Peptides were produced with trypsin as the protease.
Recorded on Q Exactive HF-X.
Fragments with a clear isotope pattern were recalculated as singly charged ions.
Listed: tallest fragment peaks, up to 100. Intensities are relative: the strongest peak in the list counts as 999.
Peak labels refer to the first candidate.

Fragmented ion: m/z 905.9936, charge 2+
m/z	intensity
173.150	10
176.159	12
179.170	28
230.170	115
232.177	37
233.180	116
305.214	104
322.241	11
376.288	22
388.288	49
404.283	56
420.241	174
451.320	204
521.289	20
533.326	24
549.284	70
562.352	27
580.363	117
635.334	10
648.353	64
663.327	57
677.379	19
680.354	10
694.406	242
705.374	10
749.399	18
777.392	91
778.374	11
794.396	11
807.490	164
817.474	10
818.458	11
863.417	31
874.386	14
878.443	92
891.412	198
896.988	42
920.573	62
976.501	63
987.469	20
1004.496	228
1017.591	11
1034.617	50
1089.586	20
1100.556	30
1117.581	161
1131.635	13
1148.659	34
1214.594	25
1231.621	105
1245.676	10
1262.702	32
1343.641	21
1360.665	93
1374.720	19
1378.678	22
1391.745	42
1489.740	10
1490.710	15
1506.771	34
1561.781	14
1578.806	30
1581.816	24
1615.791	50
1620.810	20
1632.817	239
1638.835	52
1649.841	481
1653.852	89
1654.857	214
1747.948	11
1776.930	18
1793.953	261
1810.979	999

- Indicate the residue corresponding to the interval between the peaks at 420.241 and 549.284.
  The interval measures 129.043 and matches glutamate (E), residue mass 129.043.

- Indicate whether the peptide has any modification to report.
  Yes, modified as follows: a TMTpro tag on the N-terminus and a TMTpro tag on K10.

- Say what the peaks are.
  451.320 [y1 +K(tmtpro)], 580.363 [y2 +E], 694.406 [y3 +N], 807.490 [y4 +L], 920.573 [y5 +L], 1034.617 [y6 +N], 1148.659 [y7 +N], 1262.702 [y8 +N], 1391.745 [y9 +E], 420.241 [b1 +(tmtpro)-D], 549.284 [b2 +E], 663.327 [b3 +N], 891.412 [b5 +NN], 1004.496 [b6 +L], 1117.581 [b7 +L], 1231.621 [b8 +N], 1360.665 [b9 +E], 562.352 [y2-H2O], 677.379 [y3-NH3], 1017.591 [y6-NH3], 1131.635 [y7-NH3], 1245.676 [y8-NH3], 1374.720 [y9-NH3], 874.386 [b5-NH3], 987.469 [b6-NH3], 1100.556 [b7-NH3], 1214.594 [b8-NH3], 1343.641 [b9-NH3], 521.289 [a2], 635.334 [a3], 863.417 [a5], 976.501 [a6], 1089.586 [a7], 896.988 [precursor-H2O(2+)], 1810.979 [precursor], 305.214 [whole tag]

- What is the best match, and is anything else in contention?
  (tmtpro)-DENNNLLNEK(tmtpro)
Posterior probability: 0.99

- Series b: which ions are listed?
  b1, b2, b3, b5, b6, b7, b8 and b9.